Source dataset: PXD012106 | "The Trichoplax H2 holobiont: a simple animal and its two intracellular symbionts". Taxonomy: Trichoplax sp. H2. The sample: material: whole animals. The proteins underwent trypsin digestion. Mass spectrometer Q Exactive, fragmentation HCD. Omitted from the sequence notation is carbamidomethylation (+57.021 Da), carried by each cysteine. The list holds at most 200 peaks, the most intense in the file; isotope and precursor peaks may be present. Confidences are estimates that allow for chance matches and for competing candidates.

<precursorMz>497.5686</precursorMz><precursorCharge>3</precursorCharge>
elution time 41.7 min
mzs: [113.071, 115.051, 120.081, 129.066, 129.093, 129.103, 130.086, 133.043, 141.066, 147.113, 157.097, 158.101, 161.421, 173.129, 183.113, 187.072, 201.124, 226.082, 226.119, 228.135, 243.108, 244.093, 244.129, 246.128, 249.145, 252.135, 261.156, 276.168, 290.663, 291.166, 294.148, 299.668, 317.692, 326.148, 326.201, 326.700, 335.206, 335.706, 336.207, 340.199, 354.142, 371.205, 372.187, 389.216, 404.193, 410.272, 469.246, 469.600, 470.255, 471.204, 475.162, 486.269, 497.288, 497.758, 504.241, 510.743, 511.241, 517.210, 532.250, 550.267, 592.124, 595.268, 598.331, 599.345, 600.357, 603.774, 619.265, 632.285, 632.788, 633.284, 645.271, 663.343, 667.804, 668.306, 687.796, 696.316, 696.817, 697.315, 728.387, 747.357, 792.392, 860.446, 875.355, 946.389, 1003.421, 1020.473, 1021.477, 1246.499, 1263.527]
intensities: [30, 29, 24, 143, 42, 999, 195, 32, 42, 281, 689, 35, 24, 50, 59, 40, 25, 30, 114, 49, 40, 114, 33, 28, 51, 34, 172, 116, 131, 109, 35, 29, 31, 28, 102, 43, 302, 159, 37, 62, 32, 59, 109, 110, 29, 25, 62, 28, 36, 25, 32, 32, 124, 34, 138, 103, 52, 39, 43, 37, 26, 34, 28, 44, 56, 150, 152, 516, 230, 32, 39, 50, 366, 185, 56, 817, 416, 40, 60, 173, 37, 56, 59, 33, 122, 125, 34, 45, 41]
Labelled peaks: 147.113 y1+; 261.156 y2+; 389.216 y3+; 504.241 y4+; 619.265 y5+; 747.357 y6+; 860.446 y7+; 1020.473 y8+; 510.743 y8++; 603.774 y10++; 632.285 y11++; 667.804 y12++; 696.316 y13++; 157.097 b2+; 228.135 b3+; 130.086 y1-NH3+; 244.129 y2-NH3+; 371.205 y3-H2O+; 372.187 y3-NH3+; 595.268 y10-NH3++; 687.796 y13-NH3++; 129.103 a2+; 115.051 internal GG; 129.066 internal GA; 187.072 internal GE; 243.108 internal QN; 244.093 internal DQ; 133.043 imm(C(cam)); 158.101 b2+ iso1; 511.241 y8++ iso1; 632.788 y11++ iso1; 633.284 y11++ iso2; 668.306 y12++ iso1; 696.817 y13++ iso1; 697.315 y13++ iso2; 1021.477 y8+ iso1
Peptide call: VGAGGECLKDDQNK
Chance of being right: 99%
Modified residues: only the fixed ones
Formula: C59H99N19O24S
Calculated mass: 1489.6831 Da
Error: +0.6 ppm
Intensity explained: 70%
Cleavages seen: 12 of 13
Order taken from the database: G5-E6